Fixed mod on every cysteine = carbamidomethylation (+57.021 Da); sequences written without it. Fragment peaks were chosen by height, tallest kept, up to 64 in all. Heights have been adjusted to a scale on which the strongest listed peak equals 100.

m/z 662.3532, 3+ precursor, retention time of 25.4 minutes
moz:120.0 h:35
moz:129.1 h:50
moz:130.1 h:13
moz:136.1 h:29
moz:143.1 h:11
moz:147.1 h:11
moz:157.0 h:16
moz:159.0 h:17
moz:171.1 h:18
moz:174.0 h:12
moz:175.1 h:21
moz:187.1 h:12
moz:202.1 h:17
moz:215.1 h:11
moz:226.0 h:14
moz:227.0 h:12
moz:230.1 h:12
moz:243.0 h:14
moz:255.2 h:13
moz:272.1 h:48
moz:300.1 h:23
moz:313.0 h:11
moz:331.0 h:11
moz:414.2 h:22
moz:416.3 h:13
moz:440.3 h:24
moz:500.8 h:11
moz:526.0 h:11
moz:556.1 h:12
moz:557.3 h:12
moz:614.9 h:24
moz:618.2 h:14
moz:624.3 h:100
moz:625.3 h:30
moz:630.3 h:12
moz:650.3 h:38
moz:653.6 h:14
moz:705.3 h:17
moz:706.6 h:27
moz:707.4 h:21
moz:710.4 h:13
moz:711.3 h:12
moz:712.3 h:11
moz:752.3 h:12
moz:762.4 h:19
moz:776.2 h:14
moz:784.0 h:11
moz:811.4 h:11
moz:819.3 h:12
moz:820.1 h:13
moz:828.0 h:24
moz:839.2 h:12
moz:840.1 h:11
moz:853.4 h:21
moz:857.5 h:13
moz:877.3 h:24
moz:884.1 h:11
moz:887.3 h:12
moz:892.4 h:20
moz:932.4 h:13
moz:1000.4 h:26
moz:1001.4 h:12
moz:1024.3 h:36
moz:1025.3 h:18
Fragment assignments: 175.1 y(1) | 414.2 y(4) | 624.3 y(6) | 752.3 y(7) | 853.4 y(8) | 1000.4 y(9) | 500.8 y(9)^2+ | 557.3 y(10)^2+ | 614.9 y(11)^2+ | 650.3 y(12)^2+ | 828.0 y(15)^2+ | 892.4 y(16)^2+ | 202.1 b(2) | 331.0 b(3) | 300.1 y(3)-NH3 | 556.1 b(5)-NH3 | 174.0 a(2) | 313.0 b(3)-H2O or y(6)^2+ | 120.0 Imm-F | 625.3 y(6) isotope | 1001.4 y(9) isotope
Top candidate: NSENQLADIFTKPLPAAR, 99%
Elemental formula: C87H141N25O28 | Monoisotopic mass: 1984.0378 Da | Error: -0.0 ppm | Explained intensity: 41% | Cleavages seen: 11 of 17

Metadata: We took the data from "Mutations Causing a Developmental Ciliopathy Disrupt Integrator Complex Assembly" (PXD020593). Species listed for the study: Drosophila melanogaster and Homo sapiens. Nuclear extracts, anti-FLAG agarose immunoprecipitation, S-Trap digestion with trypsin; nanoLC-MS/MS on C18 PepMap column, Orbitrap Fusion, positive mode top-speed DDA with ion-trap CID MS/MS, label free. The sample: strain: S2. Protease: trypsin. These spectra were measured on Orbitrap Fusion. MS2 resolution: low (0.5 m/z tolerance).